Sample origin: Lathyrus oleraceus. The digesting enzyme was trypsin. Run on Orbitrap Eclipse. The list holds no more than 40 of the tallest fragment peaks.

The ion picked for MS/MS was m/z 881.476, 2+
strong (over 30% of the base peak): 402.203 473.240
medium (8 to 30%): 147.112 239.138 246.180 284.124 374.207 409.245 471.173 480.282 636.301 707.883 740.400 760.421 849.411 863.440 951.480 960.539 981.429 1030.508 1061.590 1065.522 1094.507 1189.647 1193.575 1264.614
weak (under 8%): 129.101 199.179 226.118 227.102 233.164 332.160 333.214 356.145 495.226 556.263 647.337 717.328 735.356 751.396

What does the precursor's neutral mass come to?
1760.937 Da, found by subtracting 1.00728 from the m/z and multiplying the difference by 2.

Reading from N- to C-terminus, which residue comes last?
That is lysine (K).

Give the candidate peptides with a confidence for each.
* LFSPQQTSILSGNIEK (0.99)

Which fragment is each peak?
147.112 [y1]; 647.337 [y6]; 760.421 [y7]; 960.539 [y9]; 1061.590 [y10]; 1189.647 [y11]; 707.883 [y13^2+]; 751.396 [y14^2+]; 129.101 [y1-H2O]; 233.164 [a2]

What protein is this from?
NTF2-like domain-containing protein (KIW84_063967, A0A9D5AAE6, Pisum sativum), residues 61 to 76.